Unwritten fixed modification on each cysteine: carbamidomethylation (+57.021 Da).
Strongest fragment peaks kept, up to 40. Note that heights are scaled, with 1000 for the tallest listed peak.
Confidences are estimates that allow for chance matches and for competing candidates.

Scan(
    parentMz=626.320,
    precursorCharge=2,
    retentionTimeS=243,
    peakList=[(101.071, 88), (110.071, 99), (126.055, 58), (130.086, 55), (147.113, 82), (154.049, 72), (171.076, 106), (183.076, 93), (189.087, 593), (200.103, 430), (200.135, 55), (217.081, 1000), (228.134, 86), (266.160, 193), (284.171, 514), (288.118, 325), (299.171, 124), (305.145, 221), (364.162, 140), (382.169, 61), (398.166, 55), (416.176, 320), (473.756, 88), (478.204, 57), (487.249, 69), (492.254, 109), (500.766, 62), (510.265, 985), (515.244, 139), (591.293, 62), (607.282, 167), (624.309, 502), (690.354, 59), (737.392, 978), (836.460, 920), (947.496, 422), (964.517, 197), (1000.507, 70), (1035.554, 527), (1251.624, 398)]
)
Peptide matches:
- SEAQVLNPEHK 99%
Chemical formula: C53H86N16O19
Intensity explained: 91%
Backbone bonds with an ion: 8 of 10
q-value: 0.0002
Residues whose order the peaks leave open: S1-E2, P8-E9
Assigned peaks: imm(Q) (101.071) | imm(H) (110.071) | y1-NH3 (130.086) | y1 (147.113) | a2 (189.087) | internal AQ (200.103) | b2 (217.081) | internal QV (228.134) | y2-H2O (266.160) | y2 (284.171) | b3 (288.118) | internal AQV (299.171) | internal PEH (364.162) | b4-H2O (398.166) | b4 (416.176) | y8-H2O^2 (473.756) | internal NPEH (478.204) | a5 (487.249) | y4-H2O (492.254) | y4 (510.265) | b5 (515.244) | y5-NH3 (607.282) | y5 (624.309) | y6 (737.392) | y7 (836.460) | y8-NH3 (947.496) | y8 (964.517) | y9 (1035.554) | prec (1251.624)

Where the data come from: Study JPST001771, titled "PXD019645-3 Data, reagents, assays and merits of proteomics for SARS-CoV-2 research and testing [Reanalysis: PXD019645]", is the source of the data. Experimental condition: material: cells. Protease: trypsin. Data acquired on Orbitrap Fusion Lumos.